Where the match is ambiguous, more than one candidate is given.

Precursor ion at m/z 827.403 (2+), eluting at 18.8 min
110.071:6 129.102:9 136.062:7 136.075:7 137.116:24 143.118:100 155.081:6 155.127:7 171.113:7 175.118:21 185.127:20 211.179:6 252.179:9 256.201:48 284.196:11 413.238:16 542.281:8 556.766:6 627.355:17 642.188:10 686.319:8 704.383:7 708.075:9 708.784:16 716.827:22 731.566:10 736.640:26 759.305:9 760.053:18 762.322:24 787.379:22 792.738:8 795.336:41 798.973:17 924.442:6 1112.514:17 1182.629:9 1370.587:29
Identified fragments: 175.118 -> y1 +R | 627.355 -> y6 | 787.379 -> y7 +C[+57.0215] | 924.442 -> y8 +H | 1112.514 -> y10 +ST | 556.766 -> y10(2+) | 171.113 -> b1 +[+57.0215]-I | 284.196 -> b2 +I | 413.238 -> b3 +E | 542.281 -> b4 +E | 143.118 -> a1 | 256.201 -> a2 | 155.081 -> internal GP | 110.071 -> immonium H
Possible peptides:
1. [+57.0215]-IIEESTHC[+57.0215]GPQAVR (confidence 0.85)
Mods: carbamidomethylation on the N-terminus and carbamidomethylation on C8; Molecular formula: C68H112N22O24S; Explained intensity: 45%; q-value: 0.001; Taxon: Homo sapiens

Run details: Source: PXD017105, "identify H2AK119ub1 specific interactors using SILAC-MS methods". Organism of origin: Homo sapiens. Recorded for this sample: strain: HEK293T; material: nuclear extract pull-down; extract: mononucleosome pull-down, in-gel digest; bait: H2AK119ub1 mononucleosome and unmodified H2A mononucleosome mixed. Digestion protease: trypsin. The instrument in this experiment was Q Exactive; ions were fragmented by HCD.